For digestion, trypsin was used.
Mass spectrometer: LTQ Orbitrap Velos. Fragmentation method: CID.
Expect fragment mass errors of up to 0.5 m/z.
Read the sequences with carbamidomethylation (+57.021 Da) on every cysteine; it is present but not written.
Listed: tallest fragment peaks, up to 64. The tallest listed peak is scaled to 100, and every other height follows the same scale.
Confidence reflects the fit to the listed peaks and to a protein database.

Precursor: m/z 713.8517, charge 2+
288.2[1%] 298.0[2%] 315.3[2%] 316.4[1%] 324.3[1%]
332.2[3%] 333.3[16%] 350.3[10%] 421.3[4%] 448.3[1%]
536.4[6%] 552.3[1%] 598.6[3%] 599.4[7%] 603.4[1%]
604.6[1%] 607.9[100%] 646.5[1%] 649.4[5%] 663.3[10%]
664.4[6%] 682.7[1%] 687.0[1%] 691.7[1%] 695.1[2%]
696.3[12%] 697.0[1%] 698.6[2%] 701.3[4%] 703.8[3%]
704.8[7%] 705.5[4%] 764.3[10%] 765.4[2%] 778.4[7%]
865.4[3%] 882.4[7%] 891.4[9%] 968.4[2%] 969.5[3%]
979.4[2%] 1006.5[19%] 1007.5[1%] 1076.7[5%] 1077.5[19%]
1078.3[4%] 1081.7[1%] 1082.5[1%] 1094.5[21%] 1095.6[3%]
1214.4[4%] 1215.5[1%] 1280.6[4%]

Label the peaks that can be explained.
y2 333.3, y5 663.3, y6 778.4, y7 891.4, y8 1006.5, y9 1077.5, y10 1214.4, y10²⁺ 607.9, b3 350.3, b4 421.3, b5 536.4, b6 649.4, b7 764.3, b8 865.4, b10 1094.5, b11 1280.6, b3-H2O 332.2, precursor-H2O²⁺ 704.8, b7 M+1 765.4, y8 M+1 1007.5, y9 M+1 1078.3, b10 M+1 1095.6, y10 M+1 1215.5

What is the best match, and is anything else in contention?
1) VIHADLDTNDWK - confident

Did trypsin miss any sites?
Zero missed sites.

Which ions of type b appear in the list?
b3, b4, b5, b6, b7, b8, b10 and b11.

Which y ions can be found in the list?
y2, y5, y6, y7, y8, y9 and y10.

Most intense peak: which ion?
m/z 607.9 is assigned as y10²⁺, that is, the last 10 residues (HADLDTNDWK), charge 2+.